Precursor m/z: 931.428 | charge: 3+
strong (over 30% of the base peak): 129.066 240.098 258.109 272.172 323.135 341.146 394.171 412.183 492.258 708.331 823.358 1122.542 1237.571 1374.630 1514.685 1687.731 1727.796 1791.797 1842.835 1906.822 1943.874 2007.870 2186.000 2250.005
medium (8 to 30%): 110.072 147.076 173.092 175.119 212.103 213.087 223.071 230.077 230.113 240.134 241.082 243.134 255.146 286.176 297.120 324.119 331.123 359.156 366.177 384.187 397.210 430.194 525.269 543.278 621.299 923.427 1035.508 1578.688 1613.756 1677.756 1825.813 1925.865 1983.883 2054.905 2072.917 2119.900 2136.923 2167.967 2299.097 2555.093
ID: EQTAILETN(deam)NVGM(ox)HDSLVDSEGYPR (confidence 0.55); EQTAILETNN(deam)VGM(ox)HDSLVDSEGYPR (confidence 0.40)
Measured neutral mass: 2791.262 Da
Peak annotations for the first candidate: 110.072 -> imm(H); 173.092 -> internal-TA; 175.119 -> y1; 230.077 -> internal-N(deam)N; 230.113 -> a2; 240.098 -> b2-H2O; 241.082 -> b2-NH3; 243.134 -> internal-LE; 255.146 -> y2-NH3; 258.109 -> b2; 272.172 -> y2; 286.176 -> internal-TAI; 331.123 -> internal-TN(deam)N; 341.146 -> b3-H2O; 359.156 -> b3; 412.183 -> y7++; 430.194 -> b4; 492.258 -> y4; 525.269 -> b5-H2O; 543.278 -> b5; 621.299 -> y5; 708.331 -> y6; 823.358 -> y7; 1035.508 -> y9; 1122.542 -> y10; 1237.571 -> y11; 1374.630 -> y12; 1514.685 -> y14-CH4SO; 1578.688 -> y14; 1613.756 -> y15-CH4SO; 1677.756 -> y15; 1727.796 -> y16-CH4SO; 1791.797 -> y16; 1842.835 -> y17-CH4SO; 1906.822 -> y17; 1943.874 -> y18-CH4SO; 2007.870 -> y18; 2072.917 -> y19-CH4SO; 2119.900 -> y19-NH3; 2136.923 -> y19; 2186.000 -> y20-CH4SO; 2250.005 -> y20; 2299.097 -> y21-CH4SO

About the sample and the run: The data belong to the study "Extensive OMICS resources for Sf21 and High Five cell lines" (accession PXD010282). The study covers Spodoptera frugiperda and Trichoplusia ni. Sample details: strain: Sf21; material: cells; extract: tryptic peptides, high pH reversed-phase prefractionated; method: MaxQuant Andromeda peak list, HCD FTMS. The protease used was trypsin. Charge deconvolution was applied to those fragments whose charge was readable.